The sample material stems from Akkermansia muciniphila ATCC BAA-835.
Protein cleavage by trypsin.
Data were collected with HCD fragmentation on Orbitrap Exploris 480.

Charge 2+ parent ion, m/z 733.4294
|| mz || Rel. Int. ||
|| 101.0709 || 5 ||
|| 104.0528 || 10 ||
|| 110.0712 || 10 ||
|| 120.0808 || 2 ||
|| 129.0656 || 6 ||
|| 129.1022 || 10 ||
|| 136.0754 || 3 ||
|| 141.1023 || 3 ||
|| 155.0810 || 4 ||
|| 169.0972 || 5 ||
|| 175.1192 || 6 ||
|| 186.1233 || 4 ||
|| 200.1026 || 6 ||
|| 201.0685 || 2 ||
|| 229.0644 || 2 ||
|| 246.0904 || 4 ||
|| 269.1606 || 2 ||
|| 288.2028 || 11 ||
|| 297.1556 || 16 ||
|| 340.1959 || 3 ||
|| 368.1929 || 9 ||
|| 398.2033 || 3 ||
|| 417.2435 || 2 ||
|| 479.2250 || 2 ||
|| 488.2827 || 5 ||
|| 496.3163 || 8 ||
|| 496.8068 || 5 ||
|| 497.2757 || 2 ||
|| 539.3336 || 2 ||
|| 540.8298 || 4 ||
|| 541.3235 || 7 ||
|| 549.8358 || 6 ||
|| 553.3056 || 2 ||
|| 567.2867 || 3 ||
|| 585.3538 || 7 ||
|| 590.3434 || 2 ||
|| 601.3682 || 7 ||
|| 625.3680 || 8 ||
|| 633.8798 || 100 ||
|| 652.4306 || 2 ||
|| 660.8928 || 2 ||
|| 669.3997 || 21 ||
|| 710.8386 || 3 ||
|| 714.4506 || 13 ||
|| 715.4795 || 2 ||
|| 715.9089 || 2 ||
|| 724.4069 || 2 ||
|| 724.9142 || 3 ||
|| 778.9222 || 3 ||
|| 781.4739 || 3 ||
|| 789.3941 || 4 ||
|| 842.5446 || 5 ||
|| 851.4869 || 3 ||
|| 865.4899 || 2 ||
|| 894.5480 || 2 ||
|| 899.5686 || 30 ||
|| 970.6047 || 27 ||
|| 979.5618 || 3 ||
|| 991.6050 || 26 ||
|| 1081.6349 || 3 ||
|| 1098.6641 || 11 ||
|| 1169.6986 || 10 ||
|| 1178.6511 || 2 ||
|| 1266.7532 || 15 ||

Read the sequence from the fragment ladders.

For precursor m/z 733.4294 and charge 2+: neutral mass 1464.844 Da.

y ions in order from the C-terminus, measured from water plus a proton (19.018):
y1 175.1192: +156.1014 = R
y2 288.2028: +113.0836 = L/I
y3 417.2435: +129.0407 = E
y4 488.2827: +71.0392 = A
y5 601.3682: +113.0855 = L/I
y6 714.4506: +113.0824 = L/I
y7 842.5446: +128.0940 = K
y8 899.5686: +57.0240 = G
y9 970.6047: +71.0361 = A
y10 1098.6641: +128.0594 = Q
y11 1169.6986: +71.0345 = A
y12 1266.7532: +97.0546 = P
Remainder from the last y ion to MH+: 199.10 = possibly A + Q

Stepping through the b ions from the N-terminus, beginning from a proton (1.007):
b(n) 129.0656: +128.0583 = possibly Q, or A + G
b(n) 200.1026: +71.0370 = A
b(n) 297.1556: +97.0530 = P
b(n) 368.1929: +71.0373 = A
b(n) 567.2867: +199.0938 = possibly A + Q
b(n) 865.4899: +298.2032 = residues left unassigned
b(n) 1178.6511: +313.1612 = residues left unassigned
What is left from the last b ion to MH+ less water: 269.19 = possibly L/I + R

Together the steps give <128.0583>APAQAGKLLAELR, with each open stretch written as its mass. Read L as L or I.

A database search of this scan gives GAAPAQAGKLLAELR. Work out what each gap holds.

GA accounts for the 128.0583 gap (calc. 128.059).
Whole peptide: calculated 1464.841 Da, measured 1464.844.

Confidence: firm
Peak labels: y12^2 at 633.88; y8 at 899.57; y9 at 970.60; y13^2 at 669.40; b4 at 297.16; y12 at 1266.75; y6 at 714.45; y10 at 1098.66; y2 at 288.20; y11 at 1169.70; b5 at 368.19; y12-NH3^2 at 625.37; y11^2 at 585.35; y5 at 601.37; y10-NH3^2 at 541.32; b3 at 200.10; y10^2 at 549.84; y1 at 175.12; b2 at 129.07; a2 at 101.07; y4 at 488.28; y7 at 842.54; internal AP at 169.10; internal GK at 186.12; y10-H2O^2 at 540.83; internal AP-CO at 141.10; b7 at 567.29; y10-NH3 at 1081.63; precursor-NH3^2 at 724.91; a5 at 340.20; internal PAQAGK at 553.31; y3 at 417.24; b13 at 1178.65; b6-NH3 at 479.23; b10 at 865.49; a4 at 269.16